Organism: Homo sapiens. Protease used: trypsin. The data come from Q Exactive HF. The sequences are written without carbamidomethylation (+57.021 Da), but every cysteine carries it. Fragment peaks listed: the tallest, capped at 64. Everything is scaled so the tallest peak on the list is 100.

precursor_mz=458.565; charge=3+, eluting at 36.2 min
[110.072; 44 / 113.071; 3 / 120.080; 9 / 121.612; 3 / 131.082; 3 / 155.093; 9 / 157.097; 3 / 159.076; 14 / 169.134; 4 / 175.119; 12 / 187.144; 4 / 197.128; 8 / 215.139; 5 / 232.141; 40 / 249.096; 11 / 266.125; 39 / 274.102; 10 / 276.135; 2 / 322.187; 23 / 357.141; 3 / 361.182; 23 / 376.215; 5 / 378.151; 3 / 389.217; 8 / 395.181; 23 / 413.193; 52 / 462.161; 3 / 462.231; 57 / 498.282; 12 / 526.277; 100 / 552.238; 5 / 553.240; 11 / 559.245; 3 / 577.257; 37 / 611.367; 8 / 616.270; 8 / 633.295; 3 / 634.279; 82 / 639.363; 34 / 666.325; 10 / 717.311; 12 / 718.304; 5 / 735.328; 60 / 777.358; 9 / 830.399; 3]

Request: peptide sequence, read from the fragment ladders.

Precursor neutral mass is 1372.673 Da (m/z 458.565, charge state 3+).

We read the y series from the C-terminus, starting from water plus a proton (19.018):
y1 175.119: +156.101 = R
y2 232.141: +57.022 = G
y3 361.182: +129.041 = a gap consistent with E
y4 462.231: +101.049 = T
y5 577.257: +115.026 = D
y6 634.279: +57.022 = G
y7 735.328: +101.049 = T
MH+ exceeds the last y ion by 638.35, corresponding to an unassigned stretch

The b series is read from the N-terminus and starts from a proton (1.007):
b2 266.125: +265.118 = tentatively H + Q, order unknown
b3 413.193: +147.068 = F
b4 526.277: +113.084 = L/I
b5 639.363: +113.086 = L/I

Putting the steps together: <265.118>FLLTGDT<129.041>GR. This is not a full sequence. L stands for leucine or isoleucine, which have the same mass.

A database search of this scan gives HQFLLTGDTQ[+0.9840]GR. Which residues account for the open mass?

Gap 265.118 -> HQ (265.117)
Gap 129.041 -> Q[+0.9840] (129.043)
Whole peptide: calculated 1372.674 Da, measured 1372.673.

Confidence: 99%
Annotation:
m/z 110.072: H immonium
m/z 120.080: F immonium
m/z 131.082: TG-CO internal
m/z 159.076: TG internal
m/z 175.119: y1
m/z 187.144: LT-CO internal
m/z 197.128: LT-H2O internal
m/z 215.139: LT internal
m/z 232.141: y2
m/z 249.096: b2-NH3
m/z 266.125: b2
m/z 274.102: TGD internal
m/z 276.135: QF internal
m/z 361.182: y3
m/z 389.217: QFL internal
m/z 395.181: b3-H2O
m/z 413.193: b3
m/z 462.231: y4
m/z 498.282: a4
m/z 526.277: b4
m/z 559.245: y5-H2O
m/z 577.257: y5
m/z 611.367: a5
m/z 616.270: y6-H2O
m/z 634.279: y6
m/z 639.363: b5
m/z 717.311: y7-H2O
m/z 718.304: y7-NH3
m/z 735.328: y7
m/z 830.399: y8-H2O